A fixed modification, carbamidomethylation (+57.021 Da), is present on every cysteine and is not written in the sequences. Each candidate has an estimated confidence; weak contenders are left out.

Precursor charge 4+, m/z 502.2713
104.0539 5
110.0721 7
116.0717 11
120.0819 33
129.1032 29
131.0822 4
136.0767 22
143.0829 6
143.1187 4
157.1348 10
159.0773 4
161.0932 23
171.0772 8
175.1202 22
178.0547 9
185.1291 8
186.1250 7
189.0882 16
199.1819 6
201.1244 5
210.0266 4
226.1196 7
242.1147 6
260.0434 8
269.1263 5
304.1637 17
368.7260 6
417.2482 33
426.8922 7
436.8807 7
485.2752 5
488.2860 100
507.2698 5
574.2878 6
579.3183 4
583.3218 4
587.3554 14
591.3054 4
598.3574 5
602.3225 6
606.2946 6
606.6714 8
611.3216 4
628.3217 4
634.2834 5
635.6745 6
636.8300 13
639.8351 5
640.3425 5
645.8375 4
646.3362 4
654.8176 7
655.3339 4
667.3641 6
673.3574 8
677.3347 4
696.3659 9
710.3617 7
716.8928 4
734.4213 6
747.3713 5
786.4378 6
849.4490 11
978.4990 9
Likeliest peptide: TSAGKEVINKEDFVALER
ID confidence: 0.99
Molecular formula: C87H144N24O30
Calculated mass: 2005.0480 Da
Bonds covered: 13 of 17
Source protein: Ribonuclease H1 (RNASEH1, O60930)
Measured neutral mass: 2005.056 Da
Order not fixed by the main ion series: A3-E6, N9-K10
Peak assignments:
F immonium: 120.0819
internal SA-CO: 131.0822
internal AL-CO: 157.1348
internal SA: 159.0773
a2: 161.0932
b2-H2O: 171.0772
y1: 175.1202
internal AL: 185.1291
internal GK: 186.1250
b2: 189.0882
b3-H2O: 242.1147
y2: 304.1637
y3: 417.2482
internal INKE: 485.2752
y4: 488.2860
b6: 574.2878
b11^2: 579.3183
y5: 587.3554
y16^3: 606.6714
b17^3: 611.3216
b12-NH3^2: 628.3217
y17^3: 635.6745
b12^2: 636.8300
b7-H2O: 655.3339
y11^2: 667.3641
b7: 673.3574
b13^2: 710.3617
y12^2: 716.8928
y6: 734.4213
b8: 786.4378
y7: 849.4490
y8: 978.4990

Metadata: The sample was sourced from Homo sapiens. The digest was prepared with trypsin. Peptides were fragmented with HCD.